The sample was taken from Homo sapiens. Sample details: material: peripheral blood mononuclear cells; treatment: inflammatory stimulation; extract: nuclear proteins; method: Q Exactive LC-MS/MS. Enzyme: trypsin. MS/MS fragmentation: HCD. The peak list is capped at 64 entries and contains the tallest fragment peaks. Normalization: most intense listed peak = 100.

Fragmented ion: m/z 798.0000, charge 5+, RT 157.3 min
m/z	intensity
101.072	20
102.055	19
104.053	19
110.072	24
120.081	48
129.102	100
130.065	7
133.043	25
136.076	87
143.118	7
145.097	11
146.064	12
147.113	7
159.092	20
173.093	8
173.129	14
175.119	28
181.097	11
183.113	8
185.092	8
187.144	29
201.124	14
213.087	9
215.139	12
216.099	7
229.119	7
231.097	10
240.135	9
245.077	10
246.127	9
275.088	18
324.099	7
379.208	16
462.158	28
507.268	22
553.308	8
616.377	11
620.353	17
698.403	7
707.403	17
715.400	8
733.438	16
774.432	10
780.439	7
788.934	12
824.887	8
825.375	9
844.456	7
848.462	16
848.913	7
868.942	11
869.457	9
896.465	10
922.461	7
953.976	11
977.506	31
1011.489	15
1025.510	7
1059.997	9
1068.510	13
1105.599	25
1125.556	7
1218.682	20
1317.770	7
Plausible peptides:
* TLKKEDIQKETVYC(+57.02)LNDDDETEVLKEDIIQGFR at M+1: 75%
* TLKKEDIQKETVYC(+57.02)LN(+0.98)DDDETEVLKEDIIQGFR: 15%
Either deamidation, or the instrument picked a heavier isotope.
Protein: X-ray repair cross-complementing protein 5 (XRCC5, P13010)
Taxon: Homo sapiens
Measured neutral mass: 3984.964 Da (M+1 peak)
Fragment annotation (best match): Q immonium = 101.072, E immonium = 102.055, F immonium = 120.081, C(cam) immonium = 133.043, Y immonium = 136.076, TV-CO internal = 173.129, y1 = 175.119, TV-H2O internal = 183.113, a2 = 187.144, TV internal = 201.124, ET-H2O internal = 213.087, b2 = 215.139, DI internal = 229.119, ET internal = 231.097, ED internal = 245.077, YC(+57.02) internal = 324.099, y3 = 379.208, y4 = 507.268, y9++ = 553.308, y5 = 620.353, b12-H2O++ = 698.403, b12++ = 707.403, b6 = 715.400, y6 = 733.438, y13++ = 774.432, b13++ = 788.934, y7 = 848.462, b14++ = 868.942, y15++ = 896.465, y16++ = 953.976, y8 = 977.506, y17++ = 1011.489, y18-NH3++ = 1059.997, y18++ = 1068.510, y9 = 1105.599, y10 = 1218.682